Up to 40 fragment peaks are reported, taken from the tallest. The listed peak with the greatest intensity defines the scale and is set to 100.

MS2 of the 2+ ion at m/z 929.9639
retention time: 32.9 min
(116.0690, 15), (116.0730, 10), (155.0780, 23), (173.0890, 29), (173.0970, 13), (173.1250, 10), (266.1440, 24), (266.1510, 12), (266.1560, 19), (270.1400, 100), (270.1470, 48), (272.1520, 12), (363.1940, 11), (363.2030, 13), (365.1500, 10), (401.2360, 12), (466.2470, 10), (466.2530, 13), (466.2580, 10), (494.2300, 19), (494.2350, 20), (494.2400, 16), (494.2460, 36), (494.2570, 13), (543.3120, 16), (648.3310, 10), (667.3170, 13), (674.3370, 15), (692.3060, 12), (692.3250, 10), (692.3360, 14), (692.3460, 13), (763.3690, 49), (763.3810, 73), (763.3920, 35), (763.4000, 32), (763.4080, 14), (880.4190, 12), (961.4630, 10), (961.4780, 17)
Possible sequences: {"TVAVNSYYPTPPAPMPGP": "probable"}
Mods: none; Elemental formula: C86H127N19O25S; Monoisotopic mass: 1857.8971 Da; Intensity explained: 33%; Bonds covered: 6 of 17; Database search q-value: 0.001; Protein match: Lipopolysaccharide-induced tumor necrosis factor-alpha factor (LITAF, Q99732); Residues: 26-43; Precursor neutral mass: 1857.913 Da; Residues whose order the peaks leave open: T1-A3, V4-Y8, P9-T10, P11-M15
Annotation:
(116.0690, 15) [y1], (116.0730, 10) [?], (155.0780, 23) [y2-H2O], (173.0890, 29) [y2], (173.0970, 13) [?], (173.1250, 10) [a2], (266.1440, 24) [?], (266.1510, 12) [int(PPA)], (266.1560, 19) [?], (270.1400, 100) [?], (270.1470, 48) [y3], (272.1520, 12) [b3], (363.1940, 11) [?], (363.2030, 13) [int(PPAP)], (365.1500, 10) [?], (401.2360, 12) [?], (466.2470, 10) [?], (466.2530, 13) [?], (466.2580, 10) [?], (494.2300, 19) [?], (494.2350, 20) [?], (494.2400, 16) [int(PPAPM)], (494.2460, 36) [?], (494.2570, 13) [?], (543.3120, 16) [?], (648.3310, 10) [?], (667.3170, 13) [?], (674.3370, 15) [?], (692.3060, 12) [?], (692.3250, 10) [?], (692.3360, 14) [?], (692.3460, 13) [?], (763.3690, 49) [?], (763.3810, 73) [y8], (763.3920, 35) [?], (763.4000, 32) [?], (763.4080, 14) [?], (880.4190, 12) [b8-H2O], (961.4630, 10) [?], (961.4780, 17) [y10]

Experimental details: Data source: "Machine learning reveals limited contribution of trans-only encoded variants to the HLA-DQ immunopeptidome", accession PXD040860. The sample analysed here came from Homo sapiens. Sample details: run type: fraction series; strain: IHW09100; material: HLA-homozygous B lymphoblastoid cells; medium: RPMI with 15% fetal bovine serum and sodium pyruvate; extract: HLA-DQ-bound peptides (SPVL3 antibody affinity eluate); fraction: RP-HPLC fraction 22. Prep note: protease digestion skipped. MS/MS acquired on TripleTOF 5600.